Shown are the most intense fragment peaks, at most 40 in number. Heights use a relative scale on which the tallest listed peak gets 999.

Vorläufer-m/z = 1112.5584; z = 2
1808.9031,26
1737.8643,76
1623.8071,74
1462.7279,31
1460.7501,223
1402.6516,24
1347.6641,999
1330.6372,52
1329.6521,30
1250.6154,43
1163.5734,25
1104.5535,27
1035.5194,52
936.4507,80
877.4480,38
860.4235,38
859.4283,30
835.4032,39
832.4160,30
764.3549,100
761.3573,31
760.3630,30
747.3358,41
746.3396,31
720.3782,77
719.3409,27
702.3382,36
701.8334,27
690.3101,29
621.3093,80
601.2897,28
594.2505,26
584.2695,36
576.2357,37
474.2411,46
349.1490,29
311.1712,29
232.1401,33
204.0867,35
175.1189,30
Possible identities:
1) AVSASANYLPSQVTDVFNQGR - 0.99
Chemical formula: C96H150N28O33
Monoisotopic mass: 2223.0920 Da
Mass error: +4.6 ppm
Share of listed intensity explained: 85%
Backbone bonds with an ion: 15 of 20
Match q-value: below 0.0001
Stretches of unproven order: A1-S5, N18-Q19
Fragment annotation: y1 at 175.1189, y2 at 232.1401, b4-H2O at 311.1712, internal ANY at 349.1490, y4 at 474.2411, b7-NH3 at 584.2695, b7 at 601.2897, y5 at 621.3093, y6 at 720.3782, b8-H2O at 746.3396, b8-NH3 at 747.3358, b8 at 764.3549, y7 at 835.4032, b9-H2O at 859.4283, b9 at 877.4480, y8 at 936.4507, y9 at 1035.5194, y10 at 1163.5734, y11 at 1250.6154, y12-H2O at 1329.6521, y12-NH3 at 1330.6372, y12 at 1347.6641, y13 at 1460.7501, y14 at 1623.8071, y15 at 1737.8643, y16 at 1808.9031

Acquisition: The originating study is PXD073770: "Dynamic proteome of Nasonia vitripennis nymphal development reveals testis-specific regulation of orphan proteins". Species sampled: Nasonia vitripennis. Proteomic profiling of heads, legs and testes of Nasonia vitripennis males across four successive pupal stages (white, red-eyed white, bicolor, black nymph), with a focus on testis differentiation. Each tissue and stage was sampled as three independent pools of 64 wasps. Digestion was done with trypsin. Instrument of acquisition: Q Exactive HF.